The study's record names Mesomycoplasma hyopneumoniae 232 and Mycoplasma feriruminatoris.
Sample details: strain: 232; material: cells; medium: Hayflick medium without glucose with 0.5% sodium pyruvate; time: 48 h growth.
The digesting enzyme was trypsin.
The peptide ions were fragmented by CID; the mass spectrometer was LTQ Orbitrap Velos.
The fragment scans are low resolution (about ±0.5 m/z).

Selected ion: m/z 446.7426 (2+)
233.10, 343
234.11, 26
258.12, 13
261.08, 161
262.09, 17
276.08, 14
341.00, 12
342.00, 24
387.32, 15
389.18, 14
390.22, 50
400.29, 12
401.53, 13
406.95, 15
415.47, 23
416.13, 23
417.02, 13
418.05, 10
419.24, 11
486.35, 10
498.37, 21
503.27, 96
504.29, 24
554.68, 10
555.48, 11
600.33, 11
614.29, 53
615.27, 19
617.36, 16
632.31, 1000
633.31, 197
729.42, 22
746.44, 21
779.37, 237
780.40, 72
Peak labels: 233.10 = a2; 261.08 = b2; 390.22 = b3; 503.27 = y4; 614.29 = y5-H2O; 632.31 = y5; 633.31 = y5 13C; 729.42 = b6-NH3; 746.44 = b6; 779.37 = y6; 780.40 = y6 13C
Sequences that fit: {"LFENLEK": "99%"}
Formula: C41H65N9O13 | Theoretical neutral mass: 891.4702 Da | Explained intensity: 86% | Bond coverage: 4 of 6 | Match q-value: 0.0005 | Protein match: Lppt protein (mhp384, Q600S0) | Residues: 584-590 | Neutral mass: 891.471 Da